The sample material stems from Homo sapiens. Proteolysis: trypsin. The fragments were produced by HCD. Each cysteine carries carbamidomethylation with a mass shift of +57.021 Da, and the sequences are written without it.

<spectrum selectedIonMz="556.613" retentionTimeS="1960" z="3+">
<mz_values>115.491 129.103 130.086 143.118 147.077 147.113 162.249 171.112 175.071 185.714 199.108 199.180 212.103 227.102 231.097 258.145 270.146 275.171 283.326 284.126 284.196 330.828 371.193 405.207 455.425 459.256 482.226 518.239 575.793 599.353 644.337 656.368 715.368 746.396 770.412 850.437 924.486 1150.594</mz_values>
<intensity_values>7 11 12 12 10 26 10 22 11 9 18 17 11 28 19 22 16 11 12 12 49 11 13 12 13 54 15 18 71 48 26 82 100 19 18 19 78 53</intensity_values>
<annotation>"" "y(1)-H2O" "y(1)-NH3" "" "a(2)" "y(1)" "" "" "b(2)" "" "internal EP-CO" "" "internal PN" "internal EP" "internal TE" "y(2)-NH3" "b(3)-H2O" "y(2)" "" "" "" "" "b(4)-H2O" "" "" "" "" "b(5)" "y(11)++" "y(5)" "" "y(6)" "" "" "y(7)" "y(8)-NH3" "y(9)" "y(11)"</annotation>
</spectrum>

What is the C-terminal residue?
Lysine, symbol K.

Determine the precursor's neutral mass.
It comes to 1666.817 Da, via (m/z − 1.00728) × 3.

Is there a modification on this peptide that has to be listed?
None.

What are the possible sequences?
SSITEPEGPNGPNIQK
Confidence: 0.99
Lower-ranked matches: none found

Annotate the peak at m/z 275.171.
The signal at m/z 275.171 corresponds to y(2), namely the last 2 residues (QK), charge 1+.

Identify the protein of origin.
Apoptosis-stimulating of p53 protein 2 (TP53BP2, Q13625), residues 736 to 751.

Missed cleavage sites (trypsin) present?
No missed sites.

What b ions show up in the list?
b2 and b5.